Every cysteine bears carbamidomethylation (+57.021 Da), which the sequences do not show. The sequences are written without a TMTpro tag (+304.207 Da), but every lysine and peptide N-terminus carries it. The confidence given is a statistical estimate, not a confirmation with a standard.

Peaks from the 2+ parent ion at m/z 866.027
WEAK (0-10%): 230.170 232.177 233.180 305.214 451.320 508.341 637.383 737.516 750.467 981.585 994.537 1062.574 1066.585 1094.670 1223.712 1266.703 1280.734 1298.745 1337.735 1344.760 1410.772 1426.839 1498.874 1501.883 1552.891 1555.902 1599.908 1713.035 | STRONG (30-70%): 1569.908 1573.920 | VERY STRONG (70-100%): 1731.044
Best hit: KEDLEGK - strong, 90%
Modified residues: only the fixed ones; Calculated monoisotopic mass: 1730.0396 Da; Protein match: Heat shock protein 105 kDa (Hsph1, Q66HA8); Species: Rattus norvegicus; Measured neutral mass: 1730.039 Da; Order not fixed by the main ion series: E2-D3
Peak identities: y1 +K (451.320), y2 +G (508.341), y3 +E (637.383), y4 +L (750.467), y6 +ED (994.537), b1 +K (737.516), b3 +ED (981.585), b4 +L (1094.670), b5 +E (1223.712), b6 +G (1280.734), precursor (1731.044), cleaved tag (305.214)

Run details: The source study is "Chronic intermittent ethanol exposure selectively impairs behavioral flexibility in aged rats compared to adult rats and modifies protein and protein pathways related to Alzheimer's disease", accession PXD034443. Source species: Rattus norvegicus. The digesting enzyme was trypsin. Acquisition instrument: Q Exactive HF.